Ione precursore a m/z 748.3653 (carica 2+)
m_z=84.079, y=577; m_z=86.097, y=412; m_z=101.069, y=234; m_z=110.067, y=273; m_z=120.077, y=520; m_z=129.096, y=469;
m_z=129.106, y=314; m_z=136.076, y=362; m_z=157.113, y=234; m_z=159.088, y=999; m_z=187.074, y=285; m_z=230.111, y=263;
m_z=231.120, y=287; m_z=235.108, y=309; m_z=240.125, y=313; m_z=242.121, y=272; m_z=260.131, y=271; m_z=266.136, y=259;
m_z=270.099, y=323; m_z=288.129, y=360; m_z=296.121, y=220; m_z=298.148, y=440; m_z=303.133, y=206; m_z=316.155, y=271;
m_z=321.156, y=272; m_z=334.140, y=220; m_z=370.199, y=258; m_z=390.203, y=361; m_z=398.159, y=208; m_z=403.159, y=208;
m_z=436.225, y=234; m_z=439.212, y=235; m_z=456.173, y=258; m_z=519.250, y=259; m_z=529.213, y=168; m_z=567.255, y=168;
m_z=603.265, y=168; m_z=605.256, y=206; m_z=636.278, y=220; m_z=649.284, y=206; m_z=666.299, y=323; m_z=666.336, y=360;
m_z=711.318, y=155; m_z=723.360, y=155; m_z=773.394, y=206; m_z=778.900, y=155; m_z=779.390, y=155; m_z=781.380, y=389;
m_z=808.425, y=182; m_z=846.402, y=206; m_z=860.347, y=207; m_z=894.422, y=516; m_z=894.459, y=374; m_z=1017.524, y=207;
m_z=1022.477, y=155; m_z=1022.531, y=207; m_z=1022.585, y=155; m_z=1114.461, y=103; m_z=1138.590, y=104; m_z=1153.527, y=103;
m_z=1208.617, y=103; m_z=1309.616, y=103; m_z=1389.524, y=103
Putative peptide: DATWKLDFEGASR
Confidence in the match: confident
Could also be: none
Theoretical neutral mass: 1494.7103 Da; Neutral mass: 1494.716 Da; Order taken from the database: D1-A2, L6-F8, G10-R13
Identified fragments:
m_z=84.079, y=577, annotation=?; m_z=86.097, y=412, annotation=Imm-L/I; m_z=101.069, y=234, annotation=?; m_z=110.067, y=273, annotation=?; m_z=120.077, y=520, annotation=?; m_z=129.096, y=469, annotation=?;
m_z=129.106, y=314, annotation=?; m_z=136.076, y=362, annotation=?; m_z=157.113, y=234, annotation=?; m_z=159.088, y=999, annotation=?; m_z=187.074, y=285, annotation=b2; m_z=230.111, y=263, annotation=?;
m_z=231.120, y=287, annotation=?; m_z=235.108, y=309, annotation=?; m_z=240.125, y=313, annotation=?; m_z=242.121, y=272, annotation=?; m_z=260.131, y=271, annotation=?; m_z=266.136, y=259, annotation=?;
m_z=270.099, y=323, annotation=?; m_z=288.129, y=360, annotation=?; m_z=296.121, y=220, annotation=?; m_z=298.148, y=440, annotation=?; m_z=303.133, y=206, annotation=?; m_z=316.155, y=271, annotation=?;
m_z=321.156, y=272, annotation=?; m_z=334.140, y=220, annotation=?; m_z=370.199, y=258, annotation=?; m_z=390.203, y=361, annotation=y4; m_z=398.159, y=208, annotation=?; m_z=403.159, y=208, annotation=?;
m_z=436.225, y=234, annotation=?; m_z=439.212, y=235, annotation=y8-NH3++; m_z=456.173, y=258, annotation=?; m_z=519.250, y=259, annotation=y5; m_z=529.213, y=168, annotation=?; m_z=567.255, y=168, annotation=?;
m_z=603.265, y=168, annotation=?; m_z=605.256, y=206, annotation=?; m_z=636.278, y=220, annotation=?; m_z=649.284, y=206, annotation=y6-NH3; m_z=666.299, y=323, annotation=?; m_z=666.336, y=360, annotation=?;
m_z=711.318, y=155, annotation=?; m_z=723.360, y=155, annotation=?; m_z=773.394, y=206, annotation=?; m_z=778.900, y=155, annotation=?; m_z=779.390, y=155, annotation=?; m_z=781.380, y=389, annotation=?;
m_z=808.425, y=182, annotation=?; m_z=846.402, y=206, annotation=?; m_z=860.347, y=207, annotation=?; m_z=894.422, y=516, annotation=y8; m_z=894.459, y=374, annotation=?; m_z=1017.524, y=207, annotation=?;
m_z=1022.477, y=155, annotation=?; m_z=1022.531, y=207, annotation=y9; m_z=1022.585, y=155, annotation=?; m_z=1114.461, y=103, annotation=?; m_z=1138.590, y=104, annotation=?; m_z=1153.527, y=103, annotation=?;
m_z=1208.617, y=103, annotation=y10; m_z=1309.616, y=103, annotation=?; m_z=1389.524, y=103, annotation=?

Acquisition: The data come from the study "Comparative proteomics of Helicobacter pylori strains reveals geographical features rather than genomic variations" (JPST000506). Recorded for this sample: organism: Helicobacter pylori. Cleaved with trypsin.